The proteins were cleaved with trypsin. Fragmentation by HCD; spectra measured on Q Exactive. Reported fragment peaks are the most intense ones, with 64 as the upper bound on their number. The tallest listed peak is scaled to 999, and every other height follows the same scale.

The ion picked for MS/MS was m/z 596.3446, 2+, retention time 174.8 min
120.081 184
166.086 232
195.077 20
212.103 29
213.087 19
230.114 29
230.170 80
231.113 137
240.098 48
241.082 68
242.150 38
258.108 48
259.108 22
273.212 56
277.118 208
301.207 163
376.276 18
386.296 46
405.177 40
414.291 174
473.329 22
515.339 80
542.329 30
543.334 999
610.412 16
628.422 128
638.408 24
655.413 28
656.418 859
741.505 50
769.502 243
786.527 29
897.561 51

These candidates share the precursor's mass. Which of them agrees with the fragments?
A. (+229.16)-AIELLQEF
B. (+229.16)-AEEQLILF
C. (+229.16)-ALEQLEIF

A, i.e. (+229.16)-AIELLQEF. b and y ions matched to peaks: 7 for A, 2 for B and 4 for C.

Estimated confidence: near certain, 99%
Assigned peaks:
ion	m/z
y1	166.086
b1	301.207
b2	414.291
b3	543.334
b4	656.418
b5	769.502
b6	897.561
y2-H2O	277.118
y3-H2O	405.177
b4-H2O	638.408
a1	273.212
a2	386.296
a3	515.339
a4	628.422
a5	741.505
internal QE-CO	230.114
internal QE-H2O	240.098
internal LQ	242.150
internal QE	258.108
imm(F)	120.081
intact tag	230.170